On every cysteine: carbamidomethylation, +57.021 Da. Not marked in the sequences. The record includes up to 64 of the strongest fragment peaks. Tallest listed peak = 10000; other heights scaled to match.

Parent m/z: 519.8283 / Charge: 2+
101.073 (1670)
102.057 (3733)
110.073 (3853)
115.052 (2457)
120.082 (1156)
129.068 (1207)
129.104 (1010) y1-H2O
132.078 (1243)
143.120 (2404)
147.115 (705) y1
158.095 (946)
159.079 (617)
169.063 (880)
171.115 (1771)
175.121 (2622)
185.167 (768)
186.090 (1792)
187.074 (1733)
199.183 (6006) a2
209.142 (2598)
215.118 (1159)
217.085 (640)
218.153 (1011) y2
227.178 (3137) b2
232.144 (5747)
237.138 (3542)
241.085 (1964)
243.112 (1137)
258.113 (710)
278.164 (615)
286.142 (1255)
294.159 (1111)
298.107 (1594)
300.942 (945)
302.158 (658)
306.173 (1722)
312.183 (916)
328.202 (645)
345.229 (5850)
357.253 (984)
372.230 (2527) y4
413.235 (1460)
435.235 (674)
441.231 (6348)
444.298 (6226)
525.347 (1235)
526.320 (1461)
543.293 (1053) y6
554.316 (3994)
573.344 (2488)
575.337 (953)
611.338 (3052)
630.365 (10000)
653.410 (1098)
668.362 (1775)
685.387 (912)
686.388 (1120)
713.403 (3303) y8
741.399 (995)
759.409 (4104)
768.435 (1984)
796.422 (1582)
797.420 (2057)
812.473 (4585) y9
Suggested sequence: IIVGLGNPGAK
Estimated confidence: high, 99%
Other possibilities: none found
PTMs: none
Elemental formula: C47H83N13O13
Precursor error: +18.0 ppm
Matched intensity: 17%
Protein: Peptidyl-tRNA hydrolase (pth, A0AAW9JTC1)
Taxon: Carnobacterium maltaromaticum
Likely co-fragmented peptide: HVGFIGGQEGEVIGR, charge 3, m/z 518.95; its peaks: y1 175.121, y2 232.144, b2 237.138, b3 294.159, y3 345.229, b4 441.231, y4 444.298, b5 554.316, y5 573.344, b6 611.338, y6 630.365, b7 668.362, y7 759.409, b8 796.422

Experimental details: Conditions of this sample: material: bacterial cells; medium: meat simulation medium; time: exponential growth phase. Proteolysis: trypsin. The fragmentation method was HCD, and the measurements were made on Q Exactive HF-X.